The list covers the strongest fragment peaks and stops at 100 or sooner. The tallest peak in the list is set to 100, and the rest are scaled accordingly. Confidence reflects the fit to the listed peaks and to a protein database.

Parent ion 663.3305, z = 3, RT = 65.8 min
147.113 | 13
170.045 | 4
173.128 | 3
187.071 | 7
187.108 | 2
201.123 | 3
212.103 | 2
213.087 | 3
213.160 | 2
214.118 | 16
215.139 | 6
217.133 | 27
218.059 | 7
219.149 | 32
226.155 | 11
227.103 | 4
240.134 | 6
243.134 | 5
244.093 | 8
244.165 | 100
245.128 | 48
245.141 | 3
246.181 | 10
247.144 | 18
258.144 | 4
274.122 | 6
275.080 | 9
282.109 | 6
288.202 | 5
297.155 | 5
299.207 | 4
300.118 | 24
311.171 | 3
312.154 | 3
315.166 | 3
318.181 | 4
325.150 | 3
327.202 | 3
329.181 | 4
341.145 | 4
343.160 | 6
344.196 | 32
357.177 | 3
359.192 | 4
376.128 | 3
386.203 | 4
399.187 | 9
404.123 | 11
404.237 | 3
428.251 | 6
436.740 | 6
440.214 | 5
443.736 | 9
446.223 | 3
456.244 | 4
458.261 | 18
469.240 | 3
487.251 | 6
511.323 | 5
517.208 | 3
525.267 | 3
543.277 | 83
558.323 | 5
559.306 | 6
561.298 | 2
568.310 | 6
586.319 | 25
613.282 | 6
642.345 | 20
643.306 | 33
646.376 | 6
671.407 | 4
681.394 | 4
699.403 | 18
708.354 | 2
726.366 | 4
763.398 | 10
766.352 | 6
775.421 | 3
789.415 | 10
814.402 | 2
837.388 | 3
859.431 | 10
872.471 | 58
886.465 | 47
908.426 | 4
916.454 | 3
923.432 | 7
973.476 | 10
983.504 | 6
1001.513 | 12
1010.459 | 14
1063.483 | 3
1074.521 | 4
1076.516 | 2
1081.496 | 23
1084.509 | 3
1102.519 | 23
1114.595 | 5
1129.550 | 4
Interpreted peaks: y2 at 244.165, y5 at 543.277, int. PF at 245.128, y8 at 886.465, int. PFVPSD at 643.306, int. FV-CO at 219.149, int. PFV at 344.196, int. PF-CO at 217.133, b6 at 586.319, int. PSD at 300.118, b11 at 1102.519, y6 at 642.345, b7 at 699.403, int. FV at 247.144, y1 at 147.113, int. C(+57.02)GGE at 404.123, y2-H2O at 226.155, b10 at 973.476, b8 at 859.431, y7 at 789.415, int. VPSD at 399.187, y8++ at 443.736, int. C(+57.02)GG at 275.080, int. GGE at 244.093, int. EG at 187.071, int. C(+57.02)G at 218.059, int. LC(+57.02) at 274.122, b5 at 487.251, b6-H2O at 568.310, int. PSD-H2O at 282.109, b2-H2O at 240.134, a6 at 558.323, b3-H2O at 297.155, a7 at 671.407, a11 at 1074.521, int. GGEP at 341.145, y3 at 359.192, b2 at 258.144, b7-H2O at 681.394, int. GATV at 329.181, y11 at 1129.550, b4 at 386.203, int. EP at 227.103, b3 at 315.166, y5-H2O at 525.267, b9 at 916.454, int. TV at 201.123, int. DP at 213.087, int. TV-CO at 173.128, b5-H2O at 469.240, y4 at 446.223, b11-H2O at 1084.509, int. VL at 213.160
Rank 1: KEGATVLC(+57.02)GGEPFVPSDPK
Confidence: near certain
PTMs: carbamidomethylation on C8 | Theoretical neutral mass: 1986.9721 Da | Error: -1.2 ppm | Explained intensity: 70% | Bonds covered: 17 of 18 | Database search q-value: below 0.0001 | Residues whose order the peaks leave open: K1-E2

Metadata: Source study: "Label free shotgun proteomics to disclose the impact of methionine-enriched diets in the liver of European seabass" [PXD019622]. Sample organism: Dicentrarchus labrax. The peptides come from proteins digested with trypsin. Recorded on Q Exactive.